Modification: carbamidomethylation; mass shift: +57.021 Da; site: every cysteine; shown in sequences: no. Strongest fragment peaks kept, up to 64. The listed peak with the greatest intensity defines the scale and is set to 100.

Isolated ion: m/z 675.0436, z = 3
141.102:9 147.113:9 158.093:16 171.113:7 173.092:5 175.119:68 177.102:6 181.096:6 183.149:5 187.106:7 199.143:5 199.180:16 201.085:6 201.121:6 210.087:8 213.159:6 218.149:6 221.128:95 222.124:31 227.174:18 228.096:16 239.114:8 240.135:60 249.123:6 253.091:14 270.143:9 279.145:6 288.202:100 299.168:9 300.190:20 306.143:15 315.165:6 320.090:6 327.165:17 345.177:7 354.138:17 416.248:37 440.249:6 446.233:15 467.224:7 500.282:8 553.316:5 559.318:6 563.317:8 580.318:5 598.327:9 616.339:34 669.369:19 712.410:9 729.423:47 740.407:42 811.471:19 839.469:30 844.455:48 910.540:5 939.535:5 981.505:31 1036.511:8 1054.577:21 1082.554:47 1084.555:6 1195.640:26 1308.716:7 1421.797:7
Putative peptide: EKGTSVLLITHDLGLAAER
Conf.: 0.99
Mods: none; Formula: C88H151N25O29; Monoisotopic mass: 2022.1110 Da; Error: -1.0 ppm; Measured neutral mass: 2022.109 Da; Residues whose order the peaks leave open: E1-G3, T4-V6, A16-E18
Peak labels: y1-17 at 158.09, internal-LG at 171.11, internal-AE-28 at 173.09, y1 at 175.12, internal-SV at 187.11, internal-LL-28 at 199.18, internal-AE at 201.09, internal-VL at 213.16, internal-LL at 227.17, internal-TH at 239.11, b2-18 at 240.14, internal-HD at 253.09, internal-SVL at 300.19, b3 at 315.17, internal-GTSV at 345.18, internal-THD at 354.14, y4 at 446.23, internal-ITHD at 467.22, y5 at 559.32, y11^2 at 598.33, y6 at 616.34, precursor-17^3 at 669.37, y7 at 729.42, y8 at 844.46, y9 at 981.51, y10 at 1082.55, y11 at 1195.64, y12 at 1308.72, y13 at 1421.80

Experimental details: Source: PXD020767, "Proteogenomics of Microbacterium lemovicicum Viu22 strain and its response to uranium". Species: Microbacterium sp. LEw-1055. Sample conditions: strain: Viu22. Digestion of the proteins employed trypsin. The spectra were recorded on Q Exactive HF.